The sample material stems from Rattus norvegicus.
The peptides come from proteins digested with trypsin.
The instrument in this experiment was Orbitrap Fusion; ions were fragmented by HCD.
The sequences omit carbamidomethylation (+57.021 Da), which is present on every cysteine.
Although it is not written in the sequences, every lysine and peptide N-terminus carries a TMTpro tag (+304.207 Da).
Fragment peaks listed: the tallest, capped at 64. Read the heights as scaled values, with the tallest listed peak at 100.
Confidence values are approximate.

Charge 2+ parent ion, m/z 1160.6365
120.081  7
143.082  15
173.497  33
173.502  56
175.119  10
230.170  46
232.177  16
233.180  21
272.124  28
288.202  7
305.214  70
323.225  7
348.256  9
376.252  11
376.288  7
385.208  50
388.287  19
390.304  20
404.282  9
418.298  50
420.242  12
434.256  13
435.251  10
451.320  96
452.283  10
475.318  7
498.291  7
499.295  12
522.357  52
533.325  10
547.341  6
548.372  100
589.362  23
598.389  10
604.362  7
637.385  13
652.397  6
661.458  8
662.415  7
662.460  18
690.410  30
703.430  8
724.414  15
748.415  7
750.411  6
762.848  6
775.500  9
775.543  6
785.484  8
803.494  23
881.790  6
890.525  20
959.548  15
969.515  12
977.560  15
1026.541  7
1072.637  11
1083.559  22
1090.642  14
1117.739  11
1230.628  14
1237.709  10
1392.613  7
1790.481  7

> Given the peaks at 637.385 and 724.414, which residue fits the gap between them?
The step is 87.029; serine (S) has residue mass 87.032 and matches it.

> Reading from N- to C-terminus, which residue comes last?
K, that is, lysine.

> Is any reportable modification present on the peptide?
No.

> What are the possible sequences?
LGNTISSLFGGGTSSDAK (99%)

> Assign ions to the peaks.
451.320 [y1], 305.214 [intact tag], 522.357 [y2], 418.298 [b1], 690.410 [b4], 803.494 [b5], 589.362 [b3], 1083.559 [y9], 390.304 [a1], 890.525 [b6], 959.548 [b7-H2O], 724.414 [y4], 977.560 [b7], 1090.642 [b8], 1230.628 [y10], 637.385 [y3], 969.515 [y7], 1072.637 [b8-H2O], 1237.709 [b9], 775.500 [a5], 785.484 [b5-H2O], 475.318 [b2], 120.081 [Imm-F], 662.415 [a4], 1026.541 [y8]

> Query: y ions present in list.
y1, y2, y3, y4, y7, y8, y9 and y10.

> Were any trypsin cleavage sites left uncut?
No missed sites.